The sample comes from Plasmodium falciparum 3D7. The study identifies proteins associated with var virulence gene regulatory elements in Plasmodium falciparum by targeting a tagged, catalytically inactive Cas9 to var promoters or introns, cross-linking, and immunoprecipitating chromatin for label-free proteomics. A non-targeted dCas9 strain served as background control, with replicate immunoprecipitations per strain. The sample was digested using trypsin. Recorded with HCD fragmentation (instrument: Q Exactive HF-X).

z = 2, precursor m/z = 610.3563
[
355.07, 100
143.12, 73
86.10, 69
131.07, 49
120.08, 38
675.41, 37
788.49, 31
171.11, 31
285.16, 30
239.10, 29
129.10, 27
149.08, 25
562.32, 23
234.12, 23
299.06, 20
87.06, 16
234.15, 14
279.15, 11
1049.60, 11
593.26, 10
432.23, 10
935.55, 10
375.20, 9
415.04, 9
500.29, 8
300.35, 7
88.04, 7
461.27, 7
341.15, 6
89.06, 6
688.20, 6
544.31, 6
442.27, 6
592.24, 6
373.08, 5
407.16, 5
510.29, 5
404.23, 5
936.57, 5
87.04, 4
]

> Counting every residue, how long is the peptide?
The peptide is 11 residues long.

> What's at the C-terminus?
K = lysine.

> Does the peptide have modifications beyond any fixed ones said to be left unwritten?
Negative.

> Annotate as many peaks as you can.
234.15: y2 +SK | 461.27: y4 +NI | 562.32: y5 +T | 675.41: y6 +L | 788.49: y7 +L | 935.55: y8 +F | 1049.60: y9 +N | 171.11: b2 +GI | 285.16: b3 +N | 432.23: b4 +F | 129.10: y1-H2O | 544.31: y5-H2O | 143.12: a2 | 404.23: a4 | 375.20: internal-INF | 442.27: internal-LLTN | 86.10: imm. L/I | 87.06: imm. N | 120.08: imm. F

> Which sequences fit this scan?
1) GINFLLTNISK	99%

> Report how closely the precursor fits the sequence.
Taking 610.3559 as the calculated m/z, the error equals +0.7 ppm.